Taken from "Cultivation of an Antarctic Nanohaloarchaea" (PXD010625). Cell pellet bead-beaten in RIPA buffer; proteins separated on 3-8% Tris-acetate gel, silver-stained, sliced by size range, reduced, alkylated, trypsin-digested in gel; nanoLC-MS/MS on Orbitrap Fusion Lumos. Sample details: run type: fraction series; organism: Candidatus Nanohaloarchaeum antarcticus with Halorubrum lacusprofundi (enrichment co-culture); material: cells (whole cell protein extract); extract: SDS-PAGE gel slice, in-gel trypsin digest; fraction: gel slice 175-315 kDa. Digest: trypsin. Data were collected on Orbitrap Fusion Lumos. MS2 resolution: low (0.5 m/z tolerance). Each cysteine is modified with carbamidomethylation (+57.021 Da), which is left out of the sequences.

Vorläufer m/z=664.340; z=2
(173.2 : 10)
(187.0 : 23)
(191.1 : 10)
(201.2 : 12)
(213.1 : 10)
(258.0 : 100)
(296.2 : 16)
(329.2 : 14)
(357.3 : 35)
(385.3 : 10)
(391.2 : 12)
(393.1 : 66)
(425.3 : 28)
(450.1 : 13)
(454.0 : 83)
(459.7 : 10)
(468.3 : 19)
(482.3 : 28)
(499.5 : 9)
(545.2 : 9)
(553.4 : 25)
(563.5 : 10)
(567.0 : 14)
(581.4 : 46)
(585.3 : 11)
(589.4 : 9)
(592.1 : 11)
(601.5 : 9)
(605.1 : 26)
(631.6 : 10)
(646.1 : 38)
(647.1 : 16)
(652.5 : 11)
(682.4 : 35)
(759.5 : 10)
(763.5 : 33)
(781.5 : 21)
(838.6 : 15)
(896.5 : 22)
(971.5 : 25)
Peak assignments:
- 191.1: y_2
- 391.2: y_4
- 971.5: y_10
- 187.0: b_2
- 258.0: b_3
- 357.3: b_4
- 553.4: b_6
- 652.5: b_7
- 781.5: b_8
- 838.6: b_9
- 173.2: y_2-H2O
- 763.5: b_8-H2O
- 329.2: a_4
Assignment: DAAVPVVEGVTVDG (prob. 99%)
Elemental formula: C57H94N14O22
Calculated monoisotopic mass: 1326.6667 Da
Intensity explained: 37%
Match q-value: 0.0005